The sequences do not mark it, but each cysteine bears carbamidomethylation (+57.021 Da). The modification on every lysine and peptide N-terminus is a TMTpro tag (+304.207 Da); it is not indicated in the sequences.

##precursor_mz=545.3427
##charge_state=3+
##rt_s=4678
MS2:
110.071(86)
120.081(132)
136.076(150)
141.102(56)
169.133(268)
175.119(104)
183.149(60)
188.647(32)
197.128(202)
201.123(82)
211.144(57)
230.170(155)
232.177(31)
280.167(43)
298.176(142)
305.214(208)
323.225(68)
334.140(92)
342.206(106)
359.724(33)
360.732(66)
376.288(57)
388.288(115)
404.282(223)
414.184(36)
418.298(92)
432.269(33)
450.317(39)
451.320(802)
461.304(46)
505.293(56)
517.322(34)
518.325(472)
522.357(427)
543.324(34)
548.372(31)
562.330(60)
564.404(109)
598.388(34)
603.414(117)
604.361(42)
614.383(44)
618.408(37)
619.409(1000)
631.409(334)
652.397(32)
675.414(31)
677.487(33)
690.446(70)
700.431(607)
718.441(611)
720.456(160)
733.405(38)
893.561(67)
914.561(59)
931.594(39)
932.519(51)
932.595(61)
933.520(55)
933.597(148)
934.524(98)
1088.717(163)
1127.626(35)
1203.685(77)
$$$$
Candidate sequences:
1. VNLSPVTPAK (high)
Modified residues: only the fixed ones
Elemental formula: C62[13C]14H130N14[15N]4O20
Theoretical neutral mass: 1633.0060 Da
Share of listed intensity explained: 68%
Backbone bonds with an ion: 8 of 9
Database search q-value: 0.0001
Source protein: Capping protein-inhibiting regulator of actin dynamics (Cracd, Q5PR69)
Organism: Mus musculus
Precursor neutral mass: 1633.006 Da
Peaks accounted for: {"169.133": "PV-CO internal", "197.128": "PV internal", "201.123": "LS internal", "280.167": "LSP-H2O internal", "298.176": "LSP internal", "305.214": "intact tag", "360.732": "y4(2+)", "376.288": "a1", "404.282": "b1", "451.320": "y1", "518.325": "b2", "522.357": "y2", "603.414": "a3", "614.383": "b3-NH3", "619.409": "y3", "631.409": "b3", "690.446": "a4", "700.431": "b4-H2O", "718.441": "b4", "720.456": "y4", "914.561": "b6"}

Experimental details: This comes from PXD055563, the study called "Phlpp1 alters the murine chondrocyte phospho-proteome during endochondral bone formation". organism=Mus musculus. Proteins were proteolysed with trypsin. Source instrument: Orbitrap Fusion Lumos.